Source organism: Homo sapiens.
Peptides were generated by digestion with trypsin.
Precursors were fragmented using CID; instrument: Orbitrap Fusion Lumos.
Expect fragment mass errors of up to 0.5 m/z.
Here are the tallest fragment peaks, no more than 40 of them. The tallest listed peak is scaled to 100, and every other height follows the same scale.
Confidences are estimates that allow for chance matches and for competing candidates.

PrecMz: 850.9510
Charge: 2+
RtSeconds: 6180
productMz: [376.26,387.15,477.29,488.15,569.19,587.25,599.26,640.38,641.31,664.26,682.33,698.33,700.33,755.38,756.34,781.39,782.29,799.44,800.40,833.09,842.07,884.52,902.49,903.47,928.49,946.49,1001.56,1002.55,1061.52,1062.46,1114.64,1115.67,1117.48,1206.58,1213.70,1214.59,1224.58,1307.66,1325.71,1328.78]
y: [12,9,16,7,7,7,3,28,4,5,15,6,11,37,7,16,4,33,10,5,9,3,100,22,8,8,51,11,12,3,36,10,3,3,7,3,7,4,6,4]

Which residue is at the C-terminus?
That is lysine (K).

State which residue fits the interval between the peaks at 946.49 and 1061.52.
Gap of 115.03 observed, consistent with residue mass 115.03 for aspartate (D).

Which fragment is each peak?
y1 376.26, y2 477.29, b5 488.15, b6-H2O 569.19, b6 587.25, y3 640.38, y3 isotope 641.31, b7-H2O 682.33, b7 700.33, y4 755.38, y4 isotope 756.34, b8-H2O 781.39, b8-H2O isotope 782.29, b8 799.44, b8 isotope 800.40, p-H2O++ 842.07, y5-H2O 884.52, y5 902.49, y5 isotope 903.47, b9-H2O 928.49, b9 946.49, y6 1001.56, y6 isotope 1002.55, b10 1061.52, b10 isotope 1062.46, y7 1114.64, y7 isotope 1115.67, b11-H2O 1206.58, y8 1213.70, y8 isotope 1214.59, b11 1224.58, b12-H2O 1307.66, b12 1325.71, y9 1328.78

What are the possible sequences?
TPSSDVLVFDYTK(tmt)
Estimated probability: 99%